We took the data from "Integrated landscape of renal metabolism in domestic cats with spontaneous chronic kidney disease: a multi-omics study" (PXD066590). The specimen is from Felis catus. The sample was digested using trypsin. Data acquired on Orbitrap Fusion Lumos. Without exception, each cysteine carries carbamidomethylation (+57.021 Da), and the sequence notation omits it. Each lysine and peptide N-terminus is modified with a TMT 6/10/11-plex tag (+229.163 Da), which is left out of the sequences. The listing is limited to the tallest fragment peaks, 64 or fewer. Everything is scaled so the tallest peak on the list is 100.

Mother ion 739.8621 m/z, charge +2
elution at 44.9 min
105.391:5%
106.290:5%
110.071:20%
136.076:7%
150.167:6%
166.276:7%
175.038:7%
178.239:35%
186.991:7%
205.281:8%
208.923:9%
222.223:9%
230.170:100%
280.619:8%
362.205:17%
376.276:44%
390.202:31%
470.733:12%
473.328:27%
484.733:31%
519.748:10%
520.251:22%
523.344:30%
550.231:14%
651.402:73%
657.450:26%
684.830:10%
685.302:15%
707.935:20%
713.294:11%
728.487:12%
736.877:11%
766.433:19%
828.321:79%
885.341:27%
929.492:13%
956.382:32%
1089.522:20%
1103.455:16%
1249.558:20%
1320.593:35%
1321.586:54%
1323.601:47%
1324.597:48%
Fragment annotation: 136.076 (immonium Y) | 230.170 (cleaved tag) | 362.205 (a1) | 376.276 (y1) | 390.202 (b1) | 523.344 (y2) | 550.231 (b2) | 651.402 (y4) | 685.302 (a3) | 713.294 (b3) | 766.433 (y5) | 828.321 (b4) | 885.341 (b5) | 929.492 (y6) | 956.382 (b6) | 1089.522 (y7) | 1103.455 (b7)
Peptide candidates:
* CCYDGAFK (99%)
Mods: only the fixed ones | Elemental formula: C59[13C]8H101N13[15N]2O18S2 | Monoisotopic mass: 1477.7100 Da | Mass error: -0.2 ppm | Bond coverage: 7 of 7 | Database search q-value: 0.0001 | Source protein: Anaphylatoxin-like domain-containing protein (A0ABI7X0R5) | Residues: 289-296 | Measured neutral mass: 1477.710 Da | Residues whose order the peaks leave open: none